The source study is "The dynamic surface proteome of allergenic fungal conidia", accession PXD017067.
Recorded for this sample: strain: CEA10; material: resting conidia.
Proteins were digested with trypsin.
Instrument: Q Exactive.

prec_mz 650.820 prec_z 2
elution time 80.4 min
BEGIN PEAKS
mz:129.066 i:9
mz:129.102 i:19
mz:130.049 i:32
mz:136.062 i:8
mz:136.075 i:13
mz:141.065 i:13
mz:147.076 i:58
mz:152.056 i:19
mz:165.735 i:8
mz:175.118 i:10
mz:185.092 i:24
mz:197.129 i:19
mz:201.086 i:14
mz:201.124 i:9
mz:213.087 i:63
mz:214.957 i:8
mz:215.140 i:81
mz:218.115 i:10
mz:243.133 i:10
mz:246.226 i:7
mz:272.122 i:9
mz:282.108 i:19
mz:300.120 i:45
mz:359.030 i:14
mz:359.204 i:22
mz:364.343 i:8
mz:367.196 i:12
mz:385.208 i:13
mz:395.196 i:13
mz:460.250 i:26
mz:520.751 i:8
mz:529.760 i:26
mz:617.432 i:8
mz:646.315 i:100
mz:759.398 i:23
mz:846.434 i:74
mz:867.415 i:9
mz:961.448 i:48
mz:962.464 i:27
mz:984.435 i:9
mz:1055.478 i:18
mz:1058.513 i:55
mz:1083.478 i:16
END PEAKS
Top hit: ELPDSLGETPSR
Confidence: secure
Close rivals: n/a
Formula: C54H89N15O22 | Calculated monoisotopic mass: 1299.6307 Da | Bond coverage: 8 of 11 | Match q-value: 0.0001 | Protein: Probable beta-glucosidase F (bglF, Q4WMU3) | Specificity: one end was not made by the enzyme | Order taken from the database: E1-L2, G7-E8, P10-S11
Peaks accounted for:
y1 175.118
y3 359.204
y4 460.250
y6 646.315
y7 759.398
y8 846.434
y9 961.448
y10 1058.513
y10²⁺ 529.760
b2 243.133
y10-H2O²⁺ 520.751
a2 215.140
int(PS) 185.092
int(SL) 201.124
int(PD) 213.087
int(PDS-H2O) 282.108
int(PDS) 300.120